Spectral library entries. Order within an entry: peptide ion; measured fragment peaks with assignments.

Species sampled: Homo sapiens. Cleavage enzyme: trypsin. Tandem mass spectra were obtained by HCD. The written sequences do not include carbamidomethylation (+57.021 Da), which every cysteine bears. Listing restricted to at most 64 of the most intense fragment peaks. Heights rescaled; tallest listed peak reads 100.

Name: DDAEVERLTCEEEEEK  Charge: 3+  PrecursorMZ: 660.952
```
- 102.055|15.9 immonium E
- 110.072|4.5
- 120.081|4.4
- 129.103|19.4 y1-H2O
- 130.087|13.7 y1-NH3
- 133.043|4.4 immonium C(cam)
- 136.076|9.9
- 143.118|19.8
- 147.113|27.3 y1
- 159.077|8.2 int(DA-CO)
- 171.113|12.0
- 173.092|7.7 int(AE-CO)
- 185.056|39.5
- 187.071|3.8 int(DA)
- 201.088|17.7 int(AE)
- 201.124|5.5 int(EV-CO)
- 203.067|34.3 a2
- 229.117|4.6 int(EV)
- 231.062|78.1 b2
- 237.136|6.6
- 240.135|4.0
- 241.082|7.1 int(EE-H2O)
- 256.092|6.3
- 258.145|17.9 y2-H2O
- 259.092|5.1 int(EE)
- 274.104|7.4 a3
- 276.156|16.0 y2
- 284.088|5.2 b3-H2O
- 302.098|26.8 b3
- 385.136|4.7
- 387.189|7.0 y3-H2O
- 405.199|6.0 y3
- 413.131|6.0 b4-H2O
- 431.141|14.7 b4
- 488.308|4.4
- 534.241|7.3 y4
- 617.351|4.7
- 632.022|6.6
- 636.523|5.2
- 648.284|8.4
- 656.787|3.8
- 663.280|4.8 y5
- 717.318|8.4 y11-H2O^2+
- 726.321|60.4 y11^2+
- 761.370|12.5
- 766.852|7.5 y12-H2O^2+
- 767.342|4.8 y12-NH3^2+
- 775.855|100.0 y12^2+
- 792.330|7.0 y6
- 802.674|6.2
- 815.351|4.0 b7
- 831.374|15.7 y13-H2O^2+
- 840.377|74.8 y13^2+
- 857.879|4.5
- 858.377|6.1
- 866.884|4.4 y14-H2O^2+
- 875.895|65.0 y14^2+
- 952.354|12.6 y7
- 1053.416|7.5
- 1062.467|4.5
- 1146.489|4.3
- 1149.512|10.3
- 1275.549|4.9
- 1404.589|5.3
```
ID confidence: very strong

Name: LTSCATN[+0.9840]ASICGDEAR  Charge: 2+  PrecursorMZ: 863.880
```
- 105.067|25.1
- 129.104|10.5
- 133.044|30.5 immonium C(cam)
- 142.124|10.2
- 143.118|7.0
- 155.083|11.9
- 156.659|6.4
- 171.077|11.0
- 175.120|56.8 y1
- 187.146|35.6 a2
- 197.130|28.8 b2-H2O
- 215.141|43.9 b2
- 220.076|11.9 int(SC-CO)
- 228.100|38.2
- 242.115|7.4
- 243.036|7.2
- 246.158|37.5 y2
- 248.072|32.2 int(SC)
- 254.115|7.1
- 269.465|7.2
- 284.126|50.0
- 284.162|10.5 b3-H2O
- 285.212|7.4
- 313.116|8.9
- 319.109|11.9 int(SCA)
- 329.148|15.9
- 363.720|6.9
- 375.201|60.4 y3
- 399.155|10.1
- 402.146|10.5
- 441.409|8.1
- 459.065|6.5
- 462.206|8.0 b4
- 474.294|9.2
- 511.269|8.0
- 517.176|7.7
- 547.253|44.2 y5
- 547.298|7.8
- 592.292|12.1
- 592.796|16.1
- 603.359|8.0
- 657.336|34.9
- 658.338|38.5
- 707.282|84.6 y6
- 734.355|27.0
- 820.366|45.3
- 827.440|45.1
- 907.401|100.0 y8
- 943.473|13.1
- 978.439|87.3 y9
- 1093.468|75.8 y10
- 1118.958|8.5
- 1183.581|13.8
- 1184.585|93.2
- 1194.518|92.9 y11
- 1196.505|9.0
- 1248.552|9.7
- 1265.552|50.7 y12
- 1512.612|16.3 y14
- 1726.586|8.8
```
ID confidence: very strong